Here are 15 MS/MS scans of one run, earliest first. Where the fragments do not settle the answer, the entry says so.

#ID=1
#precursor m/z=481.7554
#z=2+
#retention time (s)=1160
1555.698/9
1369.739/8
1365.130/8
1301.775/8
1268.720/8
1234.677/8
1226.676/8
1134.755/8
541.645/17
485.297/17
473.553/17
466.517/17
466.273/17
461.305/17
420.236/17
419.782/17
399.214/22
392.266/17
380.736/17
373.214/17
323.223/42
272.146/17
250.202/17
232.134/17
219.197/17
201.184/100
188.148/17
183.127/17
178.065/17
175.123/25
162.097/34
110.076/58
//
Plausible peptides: no reliable match

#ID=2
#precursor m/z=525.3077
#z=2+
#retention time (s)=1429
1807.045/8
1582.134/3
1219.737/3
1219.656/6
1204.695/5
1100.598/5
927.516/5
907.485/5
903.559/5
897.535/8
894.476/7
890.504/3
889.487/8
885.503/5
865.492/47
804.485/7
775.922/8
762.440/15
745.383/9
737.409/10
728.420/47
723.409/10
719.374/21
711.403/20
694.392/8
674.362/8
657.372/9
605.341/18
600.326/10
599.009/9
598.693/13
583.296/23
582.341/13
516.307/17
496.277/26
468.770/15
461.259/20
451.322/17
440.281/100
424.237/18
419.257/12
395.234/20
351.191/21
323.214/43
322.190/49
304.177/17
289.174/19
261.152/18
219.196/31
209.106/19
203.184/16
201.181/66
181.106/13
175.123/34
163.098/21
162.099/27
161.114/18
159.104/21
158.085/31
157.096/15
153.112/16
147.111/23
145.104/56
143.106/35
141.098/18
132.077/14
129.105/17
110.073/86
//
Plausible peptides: not identified

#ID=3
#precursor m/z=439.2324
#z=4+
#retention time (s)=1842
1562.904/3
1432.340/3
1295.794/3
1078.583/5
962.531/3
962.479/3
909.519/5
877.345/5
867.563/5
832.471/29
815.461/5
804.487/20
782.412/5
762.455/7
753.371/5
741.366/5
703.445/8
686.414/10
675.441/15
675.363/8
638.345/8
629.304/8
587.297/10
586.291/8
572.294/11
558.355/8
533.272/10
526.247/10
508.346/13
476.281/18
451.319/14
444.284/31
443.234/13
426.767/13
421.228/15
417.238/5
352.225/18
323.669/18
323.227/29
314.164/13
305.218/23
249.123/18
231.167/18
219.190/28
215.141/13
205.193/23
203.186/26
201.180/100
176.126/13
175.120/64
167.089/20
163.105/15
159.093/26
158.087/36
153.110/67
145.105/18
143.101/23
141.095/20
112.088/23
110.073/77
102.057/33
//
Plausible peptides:
1) [iTRAQ8plex]-RLEEFEGERER (leaning, 70%)
Ions assigned: 102.06 [Imm-E], 112.09 [Imm-R-17], 175.12 [y1], 323.67 [y5^2], 352.23 [b3^2], 443.23 [y3-17], 526.25 [y8^2], 629.30 [y5-17], 686.41 [b3-17], 703.45 [b3], 815.46 [b4-17], 962.53 [b5-17]

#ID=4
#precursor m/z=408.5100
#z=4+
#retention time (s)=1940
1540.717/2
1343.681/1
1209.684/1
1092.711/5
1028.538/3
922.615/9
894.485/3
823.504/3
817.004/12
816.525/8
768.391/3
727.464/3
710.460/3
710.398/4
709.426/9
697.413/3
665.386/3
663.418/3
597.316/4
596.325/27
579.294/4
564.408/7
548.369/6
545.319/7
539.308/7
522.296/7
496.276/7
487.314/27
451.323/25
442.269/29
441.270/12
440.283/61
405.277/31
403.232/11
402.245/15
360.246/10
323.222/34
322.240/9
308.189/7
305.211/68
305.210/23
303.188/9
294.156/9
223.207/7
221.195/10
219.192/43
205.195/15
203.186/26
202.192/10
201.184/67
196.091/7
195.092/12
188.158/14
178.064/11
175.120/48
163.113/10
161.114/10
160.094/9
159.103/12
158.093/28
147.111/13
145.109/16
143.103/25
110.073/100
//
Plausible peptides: none found

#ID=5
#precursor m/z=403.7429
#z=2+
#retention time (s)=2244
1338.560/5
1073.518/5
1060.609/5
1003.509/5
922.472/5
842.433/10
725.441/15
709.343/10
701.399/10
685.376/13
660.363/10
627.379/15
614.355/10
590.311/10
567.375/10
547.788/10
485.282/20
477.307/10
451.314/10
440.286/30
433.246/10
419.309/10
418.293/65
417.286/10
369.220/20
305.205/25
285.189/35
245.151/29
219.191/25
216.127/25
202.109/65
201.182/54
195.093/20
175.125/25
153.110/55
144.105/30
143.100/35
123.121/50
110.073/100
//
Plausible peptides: no peptide assigned

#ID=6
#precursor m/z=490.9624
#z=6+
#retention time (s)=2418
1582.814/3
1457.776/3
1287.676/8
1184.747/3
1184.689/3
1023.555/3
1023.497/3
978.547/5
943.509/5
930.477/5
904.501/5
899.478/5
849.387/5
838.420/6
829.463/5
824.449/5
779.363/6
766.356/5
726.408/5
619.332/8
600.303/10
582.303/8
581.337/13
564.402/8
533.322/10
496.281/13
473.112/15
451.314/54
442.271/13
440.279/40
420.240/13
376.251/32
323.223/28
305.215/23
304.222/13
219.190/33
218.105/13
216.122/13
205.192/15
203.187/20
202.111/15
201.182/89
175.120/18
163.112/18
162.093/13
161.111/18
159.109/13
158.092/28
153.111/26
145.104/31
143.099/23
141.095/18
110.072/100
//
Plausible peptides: none found

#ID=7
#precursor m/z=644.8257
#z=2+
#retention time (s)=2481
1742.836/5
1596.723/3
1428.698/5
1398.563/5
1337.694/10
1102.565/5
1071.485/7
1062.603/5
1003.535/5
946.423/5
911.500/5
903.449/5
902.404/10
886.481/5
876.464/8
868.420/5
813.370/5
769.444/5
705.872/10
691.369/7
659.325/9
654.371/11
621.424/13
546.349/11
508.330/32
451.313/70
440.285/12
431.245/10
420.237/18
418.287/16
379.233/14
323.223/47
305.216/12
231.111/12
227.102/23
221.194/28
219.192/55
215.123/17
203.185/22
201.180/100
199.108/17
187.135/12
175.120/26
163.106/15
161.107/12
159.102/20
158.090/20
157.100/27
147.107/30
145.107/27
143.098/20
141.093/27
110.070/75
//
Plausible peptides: unassigned

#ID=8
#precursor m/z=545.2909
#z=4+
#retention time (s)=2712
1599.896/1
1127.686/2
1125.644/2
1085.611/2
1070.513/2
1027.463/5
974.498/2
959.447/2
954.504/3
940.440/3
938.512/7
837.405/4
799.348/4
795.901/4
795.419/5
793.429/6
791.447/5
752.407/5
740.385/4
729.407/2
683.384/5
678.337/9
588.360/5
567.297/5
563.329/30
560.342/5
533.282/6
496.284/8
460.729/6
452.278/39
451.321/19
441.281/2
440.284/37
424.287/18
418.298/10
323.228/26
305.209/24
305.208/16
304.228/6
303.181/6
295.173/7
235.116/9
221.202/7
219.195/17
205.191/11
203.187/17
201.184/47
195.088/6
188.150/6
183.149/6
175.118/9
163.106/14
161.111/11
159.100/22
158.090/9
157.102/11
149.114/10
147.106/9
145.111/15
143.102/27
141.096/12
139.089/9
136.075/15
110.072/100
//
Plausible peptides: not identified

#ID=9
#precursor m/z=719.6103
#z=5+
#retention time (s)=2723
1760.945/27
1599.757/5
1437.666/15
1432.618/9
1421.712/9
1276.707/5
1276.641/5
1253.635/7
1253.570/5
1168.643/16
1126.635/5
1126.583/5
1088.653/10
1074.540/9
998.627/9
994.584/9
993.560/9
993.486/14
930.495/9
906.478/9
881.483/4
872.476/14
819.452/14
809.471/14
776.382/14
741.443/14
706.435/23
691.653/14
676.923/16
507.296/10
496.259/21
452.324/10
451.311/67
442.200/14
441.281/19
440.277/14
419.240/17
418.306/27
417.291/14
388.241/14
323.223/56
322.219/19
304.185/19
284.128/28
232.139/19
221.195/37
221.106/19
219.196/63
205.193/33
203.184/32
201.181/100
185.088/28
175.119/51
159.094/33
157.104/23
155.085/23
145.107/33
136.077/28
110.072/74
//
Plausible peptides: unknown

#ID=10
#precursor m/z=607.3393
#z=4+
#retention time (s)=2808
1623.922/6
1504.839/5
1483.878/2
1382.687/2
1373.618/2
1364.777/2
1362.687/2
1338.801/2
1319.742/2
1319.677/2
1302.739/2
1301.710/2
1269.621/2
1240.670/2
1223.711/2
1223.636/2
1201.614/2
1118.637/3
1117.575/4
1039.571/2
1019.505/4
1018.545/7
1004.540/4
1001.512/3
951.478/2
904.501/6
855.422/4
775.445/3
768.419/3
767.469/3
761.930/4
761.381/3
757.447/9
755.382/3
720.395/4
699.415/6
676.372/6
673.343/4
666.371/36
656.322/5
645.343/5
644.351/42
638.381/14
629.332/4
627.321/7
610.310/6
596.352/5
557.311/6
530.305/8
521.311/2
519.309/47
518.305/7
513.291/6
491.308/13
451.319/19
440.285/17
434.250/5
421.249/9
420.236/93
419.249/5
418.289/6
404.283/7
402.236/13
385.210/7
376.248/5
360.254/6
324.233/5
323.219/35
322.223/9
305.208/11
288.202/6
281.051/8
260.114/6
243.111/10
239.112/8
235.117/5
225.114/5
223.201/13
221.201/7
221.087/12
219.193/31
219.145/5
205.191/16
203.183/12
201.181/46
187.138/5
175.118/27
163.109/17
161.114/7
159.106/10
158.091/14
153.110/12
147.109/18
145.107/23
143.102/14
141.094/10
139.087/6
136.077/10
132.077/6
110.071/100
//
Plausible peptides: unassigned

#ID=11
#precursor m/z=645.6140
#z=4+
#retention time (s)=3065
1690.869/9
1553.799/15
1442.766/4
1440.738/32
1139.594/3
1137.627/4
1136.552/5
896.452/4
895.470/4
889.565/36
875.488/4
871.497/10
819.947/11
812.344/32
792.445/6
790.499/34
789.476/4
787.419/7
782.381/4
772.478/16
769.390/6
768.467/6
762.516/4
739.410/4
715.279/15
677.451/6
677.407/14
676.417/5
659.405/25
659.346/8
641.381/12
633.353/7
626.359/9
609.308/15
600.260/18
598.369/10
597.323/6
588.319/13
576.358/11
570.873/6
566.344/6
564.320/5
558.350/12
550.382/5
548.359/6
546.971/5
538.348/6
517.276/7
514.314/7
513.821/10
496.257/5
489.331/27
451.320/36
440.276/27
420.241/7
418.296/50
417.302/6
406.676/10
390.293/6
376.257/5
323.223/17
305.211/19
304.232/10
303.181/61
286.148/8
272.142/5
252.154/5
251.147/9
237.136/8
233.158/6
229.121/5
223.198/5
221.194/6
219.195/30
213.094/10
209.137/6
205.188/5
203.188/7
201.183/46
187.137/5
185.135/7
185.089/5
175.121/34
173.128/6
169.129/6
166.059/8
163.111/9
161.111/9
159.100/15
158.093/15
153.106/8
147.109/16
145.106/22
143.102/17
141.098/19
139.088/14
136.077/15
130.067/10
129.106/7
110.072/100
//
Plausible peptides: not identified

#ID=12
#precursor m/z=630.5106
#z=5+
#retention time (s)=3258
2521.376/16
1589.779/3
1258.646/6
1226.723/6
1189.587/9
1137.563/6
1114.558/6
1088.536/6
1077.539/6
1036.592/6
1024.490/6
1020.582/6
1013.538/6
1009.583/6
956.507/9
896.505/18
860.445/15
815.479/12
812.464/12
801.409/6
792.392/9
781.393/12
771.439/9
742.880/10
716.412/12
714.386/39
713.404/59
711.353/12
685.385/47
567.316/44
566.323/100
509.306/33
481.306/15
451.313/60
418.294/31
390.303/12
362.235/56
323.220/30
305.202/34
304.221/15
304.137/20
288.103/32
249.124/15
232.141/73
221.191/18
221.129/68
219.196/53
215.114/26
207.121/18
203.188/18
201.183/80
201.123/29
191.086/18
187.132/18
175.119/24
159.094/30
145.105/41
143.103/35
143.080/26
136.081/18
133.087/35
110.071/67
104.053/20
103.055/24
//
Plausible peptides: none found

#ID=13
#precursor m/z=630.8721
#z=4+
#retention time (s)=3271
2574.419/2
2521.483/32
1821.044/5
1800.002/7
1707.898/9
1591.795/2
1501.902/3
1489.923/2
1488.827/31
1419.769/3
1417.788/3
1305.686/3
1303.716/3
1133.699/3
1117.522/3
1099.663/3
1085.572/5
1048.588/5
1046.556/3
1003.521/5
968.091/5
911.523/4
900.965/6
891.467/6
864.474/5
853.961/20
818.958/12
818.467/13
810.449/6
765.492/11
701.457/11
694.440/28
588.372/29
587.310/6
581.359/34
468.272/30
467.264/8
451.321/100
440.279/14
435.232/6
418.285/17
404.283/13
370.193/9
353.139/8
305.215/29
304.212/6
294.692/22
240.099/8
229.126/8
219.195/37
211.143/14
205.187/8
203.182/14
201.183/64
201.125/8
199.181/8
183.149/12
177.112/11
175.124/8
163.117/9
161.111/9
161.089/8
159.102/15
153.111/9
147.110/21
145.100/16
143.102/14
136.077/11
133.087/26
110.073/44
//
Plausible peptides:
1) [iTRAQ8plex]-VTSIADRLNVDFALIHK[iTRAQ8plex] (leaning, 70%)
Ions assigned: 110.07 [Imm-H], 294.69 [y2^2], 404.28 [b1], 451.32 [y1], 588.37 [y2], 701.46 [y3], 818.47 [b12^2], 853.96 [b13^2], 864.47 [y12-17^2], 1488.83 [b11]

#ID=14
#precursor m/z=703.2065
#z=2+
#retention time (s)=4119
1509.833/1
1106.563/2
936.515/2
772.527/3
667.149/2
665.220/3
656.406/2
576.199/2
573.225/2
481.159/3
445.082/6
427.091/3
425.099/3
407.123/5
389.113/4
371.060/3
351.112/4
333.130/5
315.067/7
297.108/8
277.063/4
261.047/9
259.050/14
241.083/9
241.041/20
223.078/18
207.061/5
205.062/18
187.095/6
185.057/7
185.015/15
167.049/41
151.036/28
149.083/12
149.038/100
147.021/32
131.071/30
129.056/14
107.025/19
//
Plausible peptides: no confident match

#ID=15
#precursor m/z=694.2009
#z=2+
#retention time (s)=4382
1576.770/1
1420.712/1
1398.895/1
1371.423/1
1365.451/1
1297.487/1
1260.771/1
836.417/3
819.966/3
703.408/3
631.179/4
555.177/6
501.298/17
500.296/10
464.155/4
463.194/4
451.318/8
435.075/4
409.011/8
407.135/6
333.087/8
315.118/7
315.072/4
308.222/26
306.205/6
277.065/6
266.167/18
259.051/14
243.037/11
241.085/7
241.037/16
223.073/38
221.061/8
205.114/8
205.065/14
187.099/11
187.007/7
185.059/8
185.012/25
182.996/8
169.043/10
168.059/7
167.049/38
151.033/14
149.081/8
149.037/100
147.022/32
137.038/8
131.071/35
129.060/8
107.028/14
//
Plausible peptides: unknown

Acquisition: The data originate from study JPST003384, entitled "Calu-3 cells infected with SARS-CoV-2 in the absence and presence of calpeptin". The sample derives from Homo sapiens. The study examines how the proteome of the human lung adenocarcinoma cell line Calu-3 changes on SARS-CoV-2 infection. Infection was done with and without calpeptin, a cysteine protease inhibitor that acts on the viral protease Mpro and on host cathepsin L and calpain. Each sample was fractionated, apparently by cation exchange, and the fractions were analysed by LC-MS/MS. Recorded for this sample: strain: Calu-3; material: cells. Proteins were digested with trypsin. Spectra were acquired on TripleTOF 5600.